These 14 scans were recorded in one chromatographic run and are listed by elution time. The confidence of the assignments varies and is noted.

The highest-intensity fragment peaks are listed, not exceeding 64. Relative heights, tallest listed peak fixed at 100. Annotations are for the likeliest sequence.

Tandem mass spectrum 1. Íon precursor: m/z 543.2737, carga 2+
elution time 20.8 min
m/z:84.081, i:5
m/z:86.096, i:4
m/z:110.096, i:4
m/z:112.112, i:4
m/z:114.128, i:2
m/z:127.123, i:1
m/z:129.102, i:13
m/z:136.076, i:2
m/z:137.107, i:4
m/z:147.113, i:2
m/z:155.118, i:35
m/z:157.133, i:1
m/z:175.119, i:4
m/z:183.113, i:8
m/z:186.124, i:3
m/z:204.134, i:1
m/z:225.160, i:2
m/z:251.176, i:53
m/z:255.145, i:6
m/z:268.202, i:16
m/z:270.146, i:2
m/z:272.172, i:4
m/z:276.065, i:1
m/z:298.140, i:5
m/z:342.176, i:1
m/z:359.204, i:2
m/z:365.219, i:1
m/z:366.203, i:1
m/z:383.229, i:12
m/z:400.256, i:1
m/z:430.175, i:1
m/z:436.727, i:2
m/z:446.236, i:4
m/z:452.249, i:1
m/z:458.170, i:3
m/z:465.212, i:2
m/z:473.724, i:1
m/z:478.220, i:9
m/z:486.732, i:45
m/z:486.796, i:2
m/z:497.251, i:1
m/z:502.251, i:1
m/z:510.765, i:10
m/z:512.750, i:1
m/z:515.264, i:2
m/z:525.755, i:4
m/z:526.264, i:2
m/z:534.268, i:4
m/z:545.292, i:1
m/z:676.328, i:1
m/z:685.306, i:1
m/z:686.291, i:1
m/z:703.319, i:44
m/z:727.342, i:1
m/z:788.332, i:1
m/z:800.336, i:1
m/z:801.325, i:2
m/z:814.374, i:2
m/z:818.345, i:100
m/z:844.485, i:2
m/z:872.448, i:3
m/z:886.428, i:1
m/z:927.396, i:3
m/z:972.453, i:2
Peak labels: 175.12 is y1 | 272.17 is y2 | 359.20 is y3 | 446.24 is y4 | 703.32 is y6 | 818.35 is y7 | 473.72 is y8^2 | 268.20 is b2 | 383.23 is b3 | 727.34 is b6 | 814.37 is b7 | 255.15 is y2-NH3 | 342.18 is y3-NH3 | 526.26 is y5-NH3 | 685.31 is y6-H2O | 686.29 is y6-NH3 | 800.34 is y7-H2O | 801.33 is y7-NH3 | 465.21 is y8-NH3^2 | 251.18 is b2-NH3 | 365.22 is b3-H2O | 366.20 is b3-NH3 | 112.11 is a1 | 534.27 is precursor-H2O^2 | 276.07 is DC(cam) internal | 84.08 is immonium K-NH3 | 86.10 is immonium L/I
Proposed sequence: (+26)-LKDC(cam)PSSPR
Probability correct: 75%
Lower-ranked matches: something else, 25%

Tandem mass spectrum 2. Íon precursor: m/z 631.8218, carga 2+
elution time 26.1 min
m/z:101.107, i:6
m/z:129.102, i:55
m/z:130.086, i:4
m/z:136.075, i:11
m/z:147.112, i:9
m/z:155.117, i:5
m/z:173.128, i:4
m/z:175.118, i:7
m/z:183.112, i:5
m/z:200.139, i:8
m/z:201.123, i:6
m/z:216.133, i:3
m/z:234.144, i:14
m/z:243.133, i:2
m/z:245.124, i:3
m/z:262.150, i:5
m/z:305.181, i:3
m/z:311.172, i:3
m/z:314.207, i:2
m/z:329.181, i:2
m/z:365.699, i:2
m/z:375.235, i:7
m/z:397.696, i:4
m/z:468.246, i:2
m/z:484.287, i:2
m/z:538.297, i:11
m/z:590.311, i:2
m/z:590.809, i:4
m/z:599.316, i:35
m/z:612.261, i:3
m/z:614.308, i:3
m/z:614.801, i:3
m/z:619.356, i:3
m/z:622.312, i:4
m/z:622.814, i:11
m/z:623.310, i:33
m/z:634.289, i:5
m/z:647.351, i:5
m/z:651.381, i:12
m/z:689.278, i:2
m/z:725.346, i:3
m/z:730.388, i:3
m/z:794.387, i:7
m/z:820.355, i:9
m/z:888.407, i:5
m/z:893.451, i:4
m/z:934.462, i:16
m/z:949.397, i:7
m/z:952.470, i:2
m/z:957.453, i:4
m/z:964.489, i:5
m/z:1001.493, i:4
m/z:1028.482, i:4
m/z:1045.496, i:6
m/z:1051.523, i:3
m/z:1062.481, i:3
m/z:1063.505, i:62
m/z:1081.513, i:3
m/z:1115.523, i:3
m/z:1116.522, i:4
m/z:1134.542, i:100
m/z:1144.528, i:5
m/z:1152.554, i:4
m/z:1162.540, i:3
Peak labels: 175.12 is y1 | 262.15 is y2 | 375.24 is y3 | 538.30 is y4 | 651.38 is y5 | 934.46 is y8 | 1063.51 is y9 | 1134.54 is y10 | 200.14 is b2 | 329.18 is b3 | 612.26 is b6 | 725.35 is b7 | 888.41 is b8 | 1001.49 is b9 | 245.12 is y2-NH3 | 1045.50 is y9-H2O | 1116.52 is y10-H2O | 183.11 is b2-NH3 | 311.17 is b3-H2O | 101.11 is a1 | 622.81 is precursor-H2O^2 | 623.31 is precursor-NH3^2 | 173.13 is IS-CO internal | 201.12 is IS internal | 243.13 is EL internal | 136.08 is immonium Y
Proposed sequence: KAED(-h2o)GELYISR
Probability correct: 60%
Lower-ranked matches: KAEDGE(-h2o)LYISR, 25%
The doubt is over which residue is modified.

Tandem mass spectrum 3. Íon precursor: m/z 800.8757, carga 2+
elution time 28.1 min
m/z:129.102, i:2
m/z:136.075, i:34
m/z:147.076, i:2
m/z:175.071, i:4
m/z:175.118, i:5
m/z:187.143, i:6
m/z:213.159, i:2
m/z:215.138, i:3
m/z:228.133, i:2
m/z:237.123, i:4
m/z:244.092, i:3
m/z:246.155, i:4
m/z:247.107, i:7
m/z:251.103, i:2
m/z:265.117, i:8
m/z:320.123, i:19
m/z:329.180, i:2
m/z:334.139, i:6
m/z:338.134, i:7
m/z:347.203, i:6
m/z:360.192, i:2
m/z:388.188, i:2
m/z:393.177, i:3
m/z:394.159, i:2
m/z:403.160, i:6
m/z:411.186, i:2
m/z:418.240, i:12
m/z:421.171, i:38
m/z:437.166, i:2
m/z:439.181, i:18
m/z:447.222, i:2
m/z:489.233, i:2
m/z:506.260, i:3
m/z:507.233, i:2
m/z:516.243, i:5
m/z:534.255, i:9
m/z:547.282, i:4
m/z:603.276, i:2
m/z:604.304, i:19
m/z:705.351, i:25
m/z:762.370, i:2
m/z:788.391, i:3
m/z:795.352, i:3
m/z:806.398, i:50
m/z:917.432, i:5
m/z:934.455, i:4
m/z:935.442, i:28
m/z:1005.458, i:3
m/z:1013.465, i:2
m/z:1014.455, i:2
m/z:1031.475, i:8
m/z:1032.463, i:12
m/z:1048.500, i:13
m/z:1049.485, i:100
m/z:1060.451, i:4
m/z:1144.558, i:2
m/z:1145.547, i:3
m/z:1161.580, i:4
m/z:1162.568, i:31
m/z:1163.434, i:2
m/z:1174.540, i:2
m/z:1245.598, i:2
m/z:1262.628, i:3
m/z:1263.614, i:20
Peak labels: 175.12 is y1 | 246.16 is y2 | 347.20 is y3 | 418.24 is y4 | 547.28 is y5 | 604.30 is y6 | 705.35 is y7 | 806.40 is y8 | 935.44 is y9 | 1049.49 is y10 | 1162.57 is y11 | 1263.61 is y12 | 175.07 is b2 | 338.13 is b3 | 439.18 is b4 | 795.35 is b7 | 788.39 is y8-H2O | 917.43 is y9-H2O | 1031.48 is y10-H2O | 1032.46 is y10-NH3 | 516.24 is y10-H2O^2 | 1144.56 is y11-H2O | 1145.55 is y11-NH3 | 1245.60 is y12-H2O | 320.12 is b3-H2O | 421.17 is b4-H2O | 534.26 is b5-H2O | 147.08 is a2 | 411.19 is a4 | 187.14 is TI-CO internal | 215.14 is TI internal | 228.13 is IN internal | 237.12 is YT-CO internal | 244.09 is NQ(deam) internal | 247.11 is YT-H2O internal | 251.10 is SY internal | 265.12 is YT internal | 329.18 is TIN internal | 136.08 is immonium Y
Proposed sequence: SSYTINQ(deam)TTGEATAR
Probability correct: 90%
Lower-ranked matches: SSYTIN(deam)QTTGEATAR, 5%
The doubt is over which residue is modified.
Order not fixed by the main ion series: none

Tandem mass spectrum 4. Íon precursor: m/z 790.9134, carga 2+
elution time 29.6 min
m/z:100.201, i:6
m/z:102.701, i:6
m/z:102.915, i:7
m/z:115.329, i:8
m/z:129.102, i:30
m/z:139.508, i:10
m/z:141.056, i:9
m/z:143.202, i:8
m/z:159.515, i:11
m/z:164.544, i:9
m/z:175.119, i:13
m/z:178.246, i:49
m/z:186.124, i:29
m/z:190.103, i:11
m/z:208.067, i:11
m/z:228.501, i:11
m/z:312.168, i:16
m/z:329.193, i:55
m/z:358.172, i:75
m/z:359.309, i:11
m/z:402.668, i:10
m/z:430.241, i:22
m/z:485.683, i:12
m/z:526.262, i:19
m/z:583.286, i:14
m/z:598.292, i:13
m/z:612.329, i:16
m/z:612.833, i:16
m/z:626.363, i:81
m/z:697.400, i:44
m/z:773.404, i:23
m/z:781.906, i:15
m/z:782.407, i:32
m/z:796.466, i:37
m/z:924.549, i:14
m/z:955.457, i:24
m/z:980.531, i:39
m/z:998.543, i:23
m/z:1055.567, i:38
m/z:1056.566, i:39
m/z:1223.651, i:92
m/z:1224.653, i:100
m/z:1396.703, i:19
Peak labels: 175.12 is y1 | 329.19 is y3 | 430.24 is y4 | 626.36 is y6 | 697.40 is y7 | 796.47 is y8 | 998.54 is y9 | 1055.57 is y10 | 1223.65 is y12 | 612.33 is y12^2 | 186.12 is b2 | 358.17 is b4 | 526.26 is b6 | 583.29 is b7 | 955.46 is b10 | 312.17 is y3-NH3 | 980.53 is y9-H2O | 781.91 is precursor-H2O^2 | 782.41 is precursor-NH3^2 | 612.83 is y12^2+i | 1056.57 is y10+i | 1224.65 is y12+i
Proposed sequence: GKGDPAGW(ox)VAPVTPGR
Probability correct: 90%
Order not fixed by the main ion series: G1-K2, G3-D4, P5-A6, P11-V12, P14-G15

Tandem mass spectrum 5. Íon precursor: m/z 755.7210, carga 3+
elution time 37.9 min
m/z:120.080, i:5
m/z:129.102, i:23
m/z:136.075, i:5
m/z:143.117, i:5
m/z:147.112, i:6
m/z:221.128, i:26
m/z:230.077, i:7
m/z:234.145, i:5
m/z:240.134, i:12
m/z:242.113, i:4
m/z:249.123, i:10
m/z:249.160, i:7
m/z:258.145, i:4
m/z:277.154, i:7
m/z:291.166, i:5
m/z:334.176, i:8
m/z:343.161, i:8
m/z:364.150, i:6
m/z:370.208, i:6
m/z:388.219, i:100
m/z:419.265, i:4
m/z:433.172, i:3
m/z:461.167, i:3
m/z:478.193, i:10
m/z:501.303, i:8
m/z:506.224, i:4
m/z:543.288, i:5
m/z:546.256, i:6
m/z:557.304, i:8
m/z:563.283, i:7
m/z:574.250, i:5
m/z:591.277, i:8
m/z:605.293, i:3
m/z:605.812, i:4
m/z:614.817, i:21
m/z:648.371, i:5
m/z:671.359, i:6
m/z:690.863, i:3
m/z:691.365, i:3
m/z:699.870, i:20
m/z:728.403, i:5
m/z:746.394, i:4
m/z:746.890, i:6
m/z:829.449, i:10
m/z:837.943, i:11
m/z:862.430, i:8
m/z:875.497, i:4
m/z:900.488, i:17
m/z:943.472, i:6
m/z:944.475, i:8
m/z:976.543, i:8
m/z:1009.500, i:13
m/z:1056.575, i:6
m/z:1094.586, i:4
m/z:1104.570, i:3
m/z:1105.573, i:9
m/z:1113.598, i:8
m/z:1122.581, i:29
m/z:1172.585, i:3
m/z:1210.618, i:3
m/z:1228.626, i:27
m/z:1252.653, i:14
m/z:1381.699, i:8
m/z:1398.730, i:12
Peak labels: no ion series assigned
Proposed sequence: no reliable match

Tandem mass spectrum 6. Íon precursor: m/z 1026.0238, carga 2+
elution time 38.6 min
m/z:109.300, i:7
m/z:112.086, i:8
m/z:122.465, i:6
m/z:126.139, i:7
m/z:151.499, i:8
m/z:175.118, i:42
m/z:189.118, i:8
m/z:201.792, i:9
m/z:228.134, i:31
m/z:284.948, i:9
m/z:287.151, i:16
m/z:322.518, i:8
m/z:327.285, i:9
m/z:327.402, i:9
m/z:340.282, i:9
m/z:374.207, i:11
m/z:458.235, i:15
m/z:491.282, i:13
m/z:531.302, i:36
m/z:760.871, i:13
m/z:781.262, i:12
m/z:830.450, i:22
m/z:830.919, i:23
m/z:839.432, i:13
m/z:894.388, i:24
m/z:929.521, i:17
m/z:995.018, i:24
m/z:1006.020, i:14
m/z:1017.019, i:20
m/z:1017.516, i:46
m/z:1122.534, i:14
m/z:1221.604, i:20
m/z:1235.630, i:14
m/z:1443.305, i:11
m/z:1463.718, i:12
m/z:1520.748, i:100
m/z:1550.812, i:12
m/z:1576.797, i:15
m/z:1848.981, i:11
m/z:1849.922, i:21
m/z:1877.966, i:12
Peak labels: 175.12 is y1 | 830.45 is y8 | 929.52 is y9 | 1235.63 is y11 | 1520.75 is y14 | 760.87 is y14^2 | 228.13 is b3 | 531.30 is b5 | 1122.53 is b10 | 1221.60 is b11 | 1463.72 is b14 | 1576.80 is b15 | 458.24 is y4-NH3 | 1017.02 is precursor-H2O^2 | 1017.52 is precursor-NH3^2 | 112.09 is immonium R-NH3
Proposed sequence: GAVFRPGMYE(me)VGGQINSVR
Probability correct: 40%
Lower-ranked matches: something else, 60%

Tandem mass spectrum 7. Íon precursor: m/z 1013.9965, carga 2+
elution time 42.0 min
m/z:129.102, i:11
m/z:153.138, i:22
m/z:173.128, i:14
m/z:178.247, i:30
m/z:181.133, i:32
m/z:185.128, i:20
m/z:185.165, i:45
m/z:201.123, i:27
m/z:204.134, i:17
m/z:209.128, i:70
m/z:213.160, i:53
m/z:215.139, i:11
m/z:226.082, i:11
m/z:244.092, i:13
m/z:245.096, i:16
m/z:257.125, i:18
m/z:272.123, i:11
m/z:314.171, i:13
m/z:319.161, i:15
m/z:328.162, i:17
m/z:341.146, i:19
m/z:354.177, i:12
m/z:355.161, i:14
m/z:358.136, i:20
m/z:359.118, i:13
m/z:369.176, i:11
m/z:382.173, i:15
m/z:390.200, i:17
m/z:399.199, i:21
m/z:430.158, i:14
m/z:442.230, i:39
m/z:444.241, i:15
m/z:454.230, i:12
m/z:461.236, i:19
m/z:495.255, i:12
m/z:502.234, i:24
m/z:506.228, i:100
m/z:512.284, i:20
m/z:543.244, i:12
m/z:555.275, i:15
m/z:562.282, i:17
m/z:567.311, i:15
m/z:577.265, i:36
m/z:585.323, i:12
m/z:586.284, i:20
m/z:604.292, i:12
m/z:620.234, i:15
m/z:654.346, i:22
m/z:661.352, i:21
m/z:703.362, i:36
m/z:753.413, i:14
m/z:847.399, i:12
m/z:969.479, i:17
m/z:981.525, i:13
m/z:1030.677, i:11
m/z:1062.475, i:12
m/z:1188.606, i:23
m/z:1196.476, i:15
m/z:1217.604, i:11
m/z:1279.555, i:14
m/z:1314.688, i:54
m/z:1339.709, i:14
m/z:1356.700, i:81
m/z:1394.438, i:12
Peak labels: 204.13 is y2 | 319.16 is y3 | 390.20 is y4 | 461.24 is y5 | 703.36 is y7 | 1188.61 is y12 | 1356.70 is y14 | 185.13 is b2 | 314.17 is b3 | 543.24 is b5 | 129.10 is y1-H2O
Proposed sequence: LAENDQPAGDLTVIT(fo)AADGK
Probability correct: 35%
Lower-ranked matches: LAENDQPAGDLT(fo)VITAADGK, 10%; something else, 55%
The doubt is over which residue is modified.

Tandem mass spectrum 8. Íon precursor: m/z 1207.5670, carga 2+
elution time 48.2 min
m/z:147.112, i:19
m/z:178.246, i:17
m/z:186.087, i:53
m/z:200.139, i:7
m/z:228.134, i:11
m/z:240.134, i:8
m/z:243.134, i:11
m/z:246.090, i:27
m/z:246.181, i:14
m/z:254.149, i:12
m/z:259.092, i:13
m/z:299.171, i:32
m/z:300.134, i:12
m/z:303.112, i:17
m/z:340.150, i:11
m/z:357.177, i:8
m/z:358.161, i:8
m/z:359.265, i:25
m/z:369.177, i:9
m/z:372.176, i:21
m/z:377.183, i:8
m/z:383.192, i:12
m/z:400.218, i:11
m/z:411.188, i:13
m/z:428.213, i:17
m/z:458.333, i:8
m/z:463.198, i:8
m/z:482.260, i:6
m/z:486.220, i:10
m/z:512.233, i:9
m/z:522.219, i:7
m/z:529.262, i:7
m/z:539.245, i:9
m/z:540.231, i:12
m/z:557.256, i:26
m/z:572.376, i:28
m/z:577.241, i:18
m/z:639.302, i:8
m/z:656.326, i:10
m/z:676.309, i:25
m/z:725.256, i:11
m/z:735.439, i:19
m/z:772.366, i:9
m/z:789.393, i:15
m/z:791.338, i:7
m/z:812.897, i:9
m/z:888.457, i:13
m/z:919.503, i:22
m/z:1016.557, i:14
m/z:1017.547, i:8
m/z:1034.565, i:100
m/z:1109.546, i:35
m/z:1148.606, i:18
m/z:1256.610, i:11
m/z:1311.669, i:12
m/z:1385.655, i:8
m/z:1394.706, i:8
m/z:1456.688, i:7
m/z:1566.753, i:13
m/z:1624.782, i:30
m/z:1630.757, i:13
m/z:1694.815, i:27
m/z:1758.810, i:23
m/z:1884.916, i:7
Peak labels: 147.11 is y1 | 246.18 is y2 | 359.27 is y3 | 458.33 is y4 | 572.38 is y5 | 735.44 is y6 | 1034.57 is y8 | 1148.61 is y9 | 1311.67 is y10 | 1630.76 is y13 | 1758.81 is y15 | 186.09 is b2 | 299.17 is b3 | 428.21 is b4 | 557.26 is b5 | 656.33 is b6 | 1017.55 is y8-NH3 | 1394.71 is y11-CH4SO | 1566.75 is y13-CH4SO | 1694.82 is y15-CH4SO | 411.19 is b4-NH3 | 539.25 is b5-H2O | 540.23 is b5-NH3 | 639.30 is b6-NH3 | 400.22 is a4 | 529.26 is a5 | 200.14 is NI-CO internal | 228.13 is NI internal | 243.13 is IE internal | 259.09 is EE internal | 300.13 is PW(ox) internal | 340.15 is EEV-H2O internal | 357.18 is NIE internal | 358.16 is EEV internal | 372.18 is IEE internal | 377.18 is YNV internal | 463.20 is PW(ox)Y internal | 486.22 is NIEE internal | 577.24 is YNPW(ox) internal | 676.31 is PW(ox)YNV internal | 789.39 is PW(ox)YNVL internal
Proposed sequence: ANIEEVGAGDM(ox)YNPW(ox)YNVLVK
Probability correct: 65%
Lower-ranked matches: ANIEEVGAGDM(ox)YNP(ox)WYNVLVK, 5%; something else, 30%
The doubt is over which residue is modified.

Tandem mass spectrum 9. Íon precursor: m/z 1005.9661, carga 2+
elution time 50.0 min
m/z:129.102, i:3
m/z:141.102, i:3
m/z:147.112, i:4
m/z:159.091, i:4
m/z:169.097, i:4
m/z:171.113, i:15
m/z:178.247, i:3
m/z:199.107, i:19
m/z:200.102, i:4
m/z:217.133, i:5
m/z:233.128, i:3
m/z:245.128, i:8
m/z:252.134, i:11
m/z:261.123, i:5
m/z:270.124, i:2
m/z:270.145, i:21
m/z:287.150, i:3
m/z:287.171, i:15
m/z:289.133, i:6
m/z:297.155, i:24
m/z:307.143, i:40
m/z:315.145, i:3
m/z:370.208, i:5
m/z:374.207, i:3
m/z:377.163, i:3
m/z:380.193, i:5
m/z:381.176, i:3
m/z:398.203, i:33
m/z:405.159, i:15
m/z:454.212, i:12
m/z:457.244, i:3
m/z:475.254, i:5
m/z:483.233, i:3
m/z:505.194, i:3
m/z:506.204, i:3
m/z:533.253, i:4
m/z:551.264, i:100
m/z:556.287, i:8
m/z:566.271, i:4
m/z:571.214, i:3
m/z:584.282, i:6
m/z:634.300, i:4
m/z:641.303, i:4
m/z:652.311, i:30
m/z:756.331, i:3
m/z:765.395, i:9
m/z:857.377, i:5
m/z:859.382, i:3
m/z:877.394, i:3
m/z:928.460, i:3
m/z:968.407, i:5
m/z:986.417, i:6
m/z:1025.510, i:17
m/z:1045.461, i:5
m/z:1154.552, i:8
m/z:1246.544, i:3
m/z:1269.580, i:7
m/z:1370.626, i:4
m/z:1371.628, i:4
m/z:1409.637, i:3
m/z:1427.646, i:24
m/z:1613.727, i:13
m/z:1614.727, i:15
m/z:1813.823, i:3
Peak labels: no ion series assigned
Proposed sequence: no confident match

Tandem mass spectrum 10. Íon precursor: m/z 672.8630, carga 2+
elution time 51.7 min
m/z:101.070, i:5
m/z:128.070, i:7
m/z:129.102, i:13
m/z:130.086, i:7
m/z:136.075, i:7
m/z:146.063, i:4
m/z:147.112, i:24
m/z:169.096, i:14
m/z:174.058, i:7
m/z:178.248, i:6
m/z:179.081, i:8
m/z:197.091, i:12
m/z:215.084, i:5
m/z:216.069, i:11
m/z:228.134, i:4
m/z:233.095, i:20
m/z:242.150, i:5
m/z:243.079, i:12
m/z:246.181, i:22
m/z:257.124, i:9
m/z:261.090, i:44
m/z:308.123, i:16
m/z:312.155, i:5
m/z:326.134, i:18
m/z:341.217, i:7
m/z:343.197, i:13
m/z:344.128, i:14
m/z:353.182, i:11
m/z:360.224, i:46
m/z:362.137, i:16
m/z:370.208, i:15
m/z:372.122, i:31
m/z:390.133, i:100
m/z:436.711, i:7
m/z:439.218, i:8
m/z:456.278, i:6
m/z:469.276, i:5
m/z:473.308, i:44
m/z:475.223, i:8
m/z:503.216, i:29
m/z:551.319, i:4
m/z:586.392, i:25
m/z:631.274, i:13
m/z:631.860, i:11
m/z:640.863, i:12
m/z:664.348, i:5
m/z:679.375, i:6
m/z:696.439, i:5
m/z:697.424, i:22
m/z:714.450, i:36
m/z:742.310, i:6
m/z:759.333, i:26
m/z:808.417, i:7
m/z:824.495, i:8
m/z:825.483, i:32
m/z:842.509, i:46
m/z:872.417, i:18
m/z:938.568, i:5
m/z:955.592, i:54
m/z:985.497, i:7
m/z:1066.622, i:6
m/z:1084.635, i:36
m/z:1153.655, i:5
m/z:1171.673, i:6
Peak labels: 147.11 is y1 | 246.18 is y2 | 360.22 is y3 | 473.31 is y4 | 586.39 is y5 | 714.45 is y6 | 842.51 is y7 | 955.59 is y8 | 1084.64 is y9 | 1171.67 is y10 | 174.06 is b1 | 261.09 is b2 | 390.13 is b3 | 503.22 is b4 | 631.27 is b5 | 759.33 is b6 | 872.42 is b7 | 985.50 is b8 | 129.10 is y1-H2O | 130.09 is y1-NH3 | 343.20 is y3-NH3 | 456.28 is y4-NH3 | 697.42 is y6-NH3 | 825.48 is y7-NH3 | 938.57 is y8-NH3 | 1066.62 is y9-H2O | 1153.66 is y10-H2O | 243.08 is b2-H2O | 372.12 is b3-H2O | 742.31 is b6-NH3 | 146.06 is a1 | 233.10 is a2 | 362.14 is a3 | 475.22 is a4 | 664.35 is precursor-NH3^2 | 228.13 is LN internal | 242.15 is LQ internal | 257.12 is QQ internal | 341.22 is LLN internal | 370.21 is LQQ internal | 469.28 is QLLN internal | 101.07 is immonium Q
Proposed sequence: (ac)-MSELQQLLNVK
Probability correct: 85%
Lower-ranked matches: something else, 15%
Order not fixed by the main ion series: none

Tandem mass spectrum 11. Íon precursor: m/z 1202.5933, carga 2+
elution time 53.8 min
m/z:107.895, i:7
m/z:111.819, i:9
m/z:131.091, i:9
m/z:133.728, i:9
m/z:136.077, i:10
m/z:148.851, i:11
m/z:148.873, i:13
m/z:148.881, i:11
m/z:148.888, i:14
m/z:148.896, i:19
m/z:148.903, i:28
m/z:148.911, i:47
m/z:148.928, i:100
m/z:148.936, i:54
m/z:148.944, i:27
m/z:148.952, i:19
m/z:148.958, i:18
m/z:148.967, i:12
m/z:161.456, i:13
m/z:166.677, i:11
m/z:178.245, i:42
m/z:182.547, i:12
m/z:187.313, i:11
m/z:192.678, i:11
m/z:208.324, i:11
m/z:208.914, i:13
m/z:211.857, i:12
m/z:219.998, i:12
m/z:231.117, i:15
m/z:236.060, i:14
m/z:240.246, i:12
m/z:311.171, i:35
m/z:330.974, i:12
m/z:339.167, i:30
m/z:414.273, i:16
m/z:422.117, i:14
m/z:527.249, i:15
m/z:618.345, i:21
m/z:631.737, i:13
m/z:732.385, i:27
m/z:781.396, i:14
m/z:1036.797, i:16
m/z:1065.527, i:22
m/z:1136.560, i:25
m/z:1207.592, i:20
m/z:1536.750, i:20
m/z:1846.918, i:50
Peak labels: 618.35 is y6 | 732.39 is y7 | 1065.53 is y10 | 1136.56 is y11 | 1207.59 is y12 | 1536.75 is y15 | 1846.92 is y19 | 231.12 is b2 | 311.17 is APAA internal | 527.25 is PAAATD internal
Proposed sequence: VMAQGAPAAATDLAADFANGE(me)LTGK
Probability correct: 35%
Lower-ranked matches: something else, 65%

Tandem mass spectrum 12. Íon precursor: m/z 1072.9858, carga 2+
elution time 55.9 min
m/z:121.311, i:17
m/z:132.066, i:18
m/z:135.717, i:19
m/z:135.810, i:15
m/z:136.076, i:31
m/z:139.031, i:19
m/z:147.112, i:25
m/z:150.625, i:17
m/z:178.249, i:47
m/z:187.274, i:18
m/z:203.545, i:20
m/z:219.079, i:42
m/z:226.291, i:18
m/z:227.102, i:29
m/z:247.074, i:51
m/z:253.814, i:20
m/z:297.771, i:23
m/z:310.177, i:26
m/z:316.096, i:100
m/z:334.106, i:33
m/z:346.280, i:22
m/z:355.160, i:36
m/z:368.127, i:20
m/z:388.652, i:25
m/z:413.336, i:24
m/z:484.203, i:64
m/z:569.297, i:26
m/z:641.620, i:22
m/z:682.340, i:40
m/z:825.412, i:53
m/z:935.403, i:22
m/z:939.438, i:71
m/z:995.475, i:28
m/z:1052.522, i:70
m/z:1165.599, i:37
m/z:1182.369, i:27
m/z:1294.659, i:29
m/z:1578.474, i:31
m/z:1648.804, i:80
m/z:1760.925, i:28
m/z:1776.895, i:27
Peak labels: 147.11 is y1 | 310.18 is y2 | 682.34 is y5 | 939.44 is y8 | 1052.52 is y9 | 1165.60 is y10 | 1294.66 is y11 | 1648.80 is y14 | 247.07 is b2 | 334.11 is b3 | 316.10 is b3-H2O | 219.08 is a2 | 227.10 is PE internal | 355.16 is PEQ internal | 484.20 is PEQE internal | 136.08 is immonium Y
Proposed sequence: DMSYPEQEILDAATQE(me)YK
Probability correct: 85%
Lower-ranked matches: something else, 15%
Order not fixed by the main ion series: D1-M2, P5-Q7, D11-A13, T14-E16

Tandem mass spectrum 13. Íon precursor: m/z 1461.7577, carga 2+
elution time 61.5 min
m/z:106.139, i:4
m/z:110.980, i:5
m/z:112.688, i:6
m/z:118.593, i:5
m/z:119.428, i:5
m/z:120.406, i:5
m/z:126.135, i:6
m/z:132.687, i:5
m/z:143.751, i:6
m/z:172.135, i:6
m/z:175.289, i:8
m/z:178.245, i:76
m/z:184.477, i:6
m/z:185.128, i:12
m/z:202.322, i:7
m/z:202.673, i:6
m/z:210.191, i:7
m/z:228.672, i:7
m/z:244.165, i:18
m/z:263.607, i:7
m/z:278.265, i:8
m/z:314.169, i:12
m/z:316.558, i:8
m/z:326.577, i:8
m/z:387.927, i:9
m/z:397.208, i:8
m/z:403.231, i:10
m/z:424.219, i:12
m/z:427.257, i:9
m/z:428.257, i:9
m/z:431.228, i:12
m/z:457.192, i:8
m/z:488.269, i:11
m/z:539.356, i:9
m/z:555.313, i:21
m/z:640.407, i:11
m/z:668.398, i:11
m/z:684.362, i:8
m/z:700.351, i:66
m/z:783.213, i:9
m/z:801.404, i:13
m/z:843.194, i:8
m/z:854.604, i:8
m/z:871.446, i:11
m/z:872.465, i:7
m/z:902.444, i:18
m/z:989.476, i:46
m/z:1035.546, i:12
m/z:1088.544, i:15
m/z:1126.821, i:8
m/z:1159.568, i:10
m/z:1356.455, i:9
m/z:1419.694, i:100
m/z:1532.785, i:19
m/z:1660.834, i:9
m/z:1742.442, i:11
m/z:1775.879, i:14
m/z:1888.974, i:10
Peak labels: 244.17 is y2 | 488.27 is y4 | 700.35 is y6 | 801.40 is y7 | 902.44 is y8 | 989.48 is y9 | 1088.54 is y10 | 1159.57 is y11 | 1419.69 is y13 | 1532.79 is y14 | 1660.83 is y15 | 185.13 is b2 | 427.26 is b4 | 555.31 is b6 | 668.40 is b7 | 1035.55 is b10 | 314.17 is LEA internal | 431.23 is PYAV internal | 457.19 is PDTE(me) internal
Proposed sequence: ALLEAGLFGYINQLPYAVSTTPDTE(me)PK
Probability correct: 85%
Lower-ranked matches: something else, 15%
Order not fixed by the main ion series: A1-L2, L3-E4, A5-G6, F8-Y10, I11-N12, P15-Y16, P22-D23, T24-E25, P26-K27

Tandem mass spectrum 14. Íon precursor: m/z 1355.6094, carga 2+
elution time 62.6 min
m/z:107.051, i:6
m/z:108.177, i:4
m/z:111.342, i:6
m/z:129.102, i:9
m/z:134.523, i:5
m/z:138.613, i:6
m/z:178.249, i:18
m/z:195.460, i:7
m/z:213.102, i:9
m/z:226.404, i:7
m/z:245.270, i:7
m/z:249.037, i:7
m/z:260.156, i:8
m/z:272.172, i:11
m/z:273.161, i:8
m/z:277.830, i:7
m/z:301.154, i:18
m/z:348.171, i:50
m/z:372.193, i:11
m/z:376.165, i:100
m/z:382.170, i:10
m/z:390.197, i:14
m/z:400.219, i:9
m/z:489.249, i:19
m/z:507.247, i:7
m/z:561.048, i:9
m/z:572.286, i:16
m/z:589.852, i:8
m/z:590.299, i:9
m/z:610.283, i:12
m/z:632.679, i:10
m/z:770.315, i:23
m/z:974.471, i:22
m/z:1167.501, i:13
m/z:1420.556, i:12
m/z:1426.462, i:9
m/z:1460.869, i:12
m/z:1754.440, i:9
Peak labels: 390.20 is y3 | 610.28 is y5 | 770.32 is y6 | 376.17 is b2 | 489.25 is b3 | 590.30 is b4 | 974.47 is b8 | 129.10 is y1-H2O | 1167.50 is y10-CH4SO | 572.29 is b4-H2O | 348.17 is a2 | 400.22 is ITQG internal
Proposed sequence: (+26)-YWITQGQAMFNLSNM(ox)LC(cam)GYNEK
Probability correct: 20%
Lower-ranked matches: (+26)-YWITQGQAM(ox)FNLSNMLC(cam)GYNEK, 20%; something else, 60%
The doubt is over which residue is modified.

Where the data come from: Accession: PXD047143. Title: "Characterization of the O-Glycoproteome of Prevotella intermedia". Source species: Prevotella intermedia ATCC 25611 = DSM 20706. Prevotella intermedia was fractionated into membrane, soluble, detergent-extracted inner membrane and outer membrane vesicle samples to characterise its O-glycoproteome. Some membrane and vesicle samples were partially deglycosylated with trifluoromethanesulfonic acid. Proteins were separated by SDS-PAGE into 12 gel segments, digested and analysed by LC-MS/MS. Sample details: strain: ATCC 25611. The digestion used trypsin. The instrument used was Orbitrap Fusion Lumos.